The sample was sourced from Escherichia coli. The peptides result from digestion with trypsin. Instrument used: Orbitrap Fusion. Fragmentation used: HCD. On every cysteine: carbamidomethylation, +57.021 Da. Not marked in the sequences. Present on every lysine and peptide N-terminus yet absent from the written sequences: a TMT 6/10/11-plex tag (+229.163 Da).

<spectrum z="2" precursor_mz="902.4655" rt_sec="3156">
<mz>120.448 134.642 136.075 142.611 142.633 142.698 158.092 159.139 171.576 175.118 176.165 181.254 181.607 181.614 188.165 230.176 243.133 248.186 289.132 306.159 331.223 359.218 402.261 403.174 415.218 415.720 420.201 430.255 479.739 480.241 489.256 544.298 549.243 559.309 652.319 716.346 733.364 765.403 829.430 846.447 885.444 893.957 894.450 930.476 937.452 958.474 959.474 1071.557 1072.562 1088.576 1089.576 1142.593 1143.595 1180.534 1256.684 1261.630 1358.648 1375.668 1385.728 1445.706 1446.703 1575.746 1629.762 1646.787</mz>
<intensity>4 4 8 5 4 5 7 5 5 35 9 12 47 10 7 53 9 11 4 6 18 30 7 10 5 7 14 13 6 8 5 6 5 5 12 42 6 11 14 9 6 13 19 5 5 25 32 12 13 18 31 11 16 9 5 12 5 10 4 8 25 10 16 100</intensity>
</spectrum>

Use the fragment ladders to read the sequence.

Since the precursor at m/z 902.4655 has charge 2+, its neutral mass is 1802.916 Da.

y series read C-terminus first; origin at water plus a proton (19.018):
y1 175.118: +156.100 = R
y2 306.159: +131.041 = M
y3 420.201: +114.042 = N
y4 549.243: +129.042 = E
y6 733.364: +184.121 = a gap that may be A + L/I (this step gives no order)
y7 846.447: +113.083 = L/I
y9 1088.576: +242.129 = a gap that may be E + L/I (this step gives no order)
y? 1445.706: +357.130 = a gap (residues unknown)
Gap from the last y ion to MH+: 358.22 = E with the terminal +229.16

b ladder, starting at 1.007 for a proton, read from the N-terminus:
b1 359.218: +358.211 = E with the terminal +229.16
b2 430.255: +71.037 = A
b3 544.298: +114.043 = N
b5 716.346: +172.048 = a gap that may be D + G (this step gives no order)
b6 829.430: +113.084 = L/I
b7 958.474: +129.044 = E
b8 1071.557: +113.083 = L/I
b9 1142.593: +71.036 = A

Across the two ladders, b 1142.593 to the complement of y 549.243: 113.09 = L/I

These steps get as far as EAN<172.048>LELALENMR, leaving the gaps open. I and L are not distinguished.

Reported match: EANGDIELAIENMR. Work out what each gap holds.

172.048: GD, 172.048 by calculation
The whole peptide comes to 1802.904 Da, against 1802.916 measured.

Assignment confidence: very high
Peak assignments: {"175.118": "y1", "306.159": "y2", "420.201": "y3", "549.243": "y4", "733.364": "y6", "846.447": "y7", "1088.576": "y9", "1445.706": "y13", "359.218": "b1", "430.255": "b2", "544.298": "b3", "716.346": "b5", "829.430": "b6", "958.474": "b7", "1071.557": "b8", "1142.593": "b9", "158.092": "y1-NH3", "289.132": "y2-NH3", "403.174": "y3-NH3", "415.218": "y7-NH3 2+", "479.739": "y8-NH3 2+", "331.223": "a1", "402.261": "a2", "930.476": "a7", "893.957": "prec-NH3 2+", "1072.562": "b8 isotope"}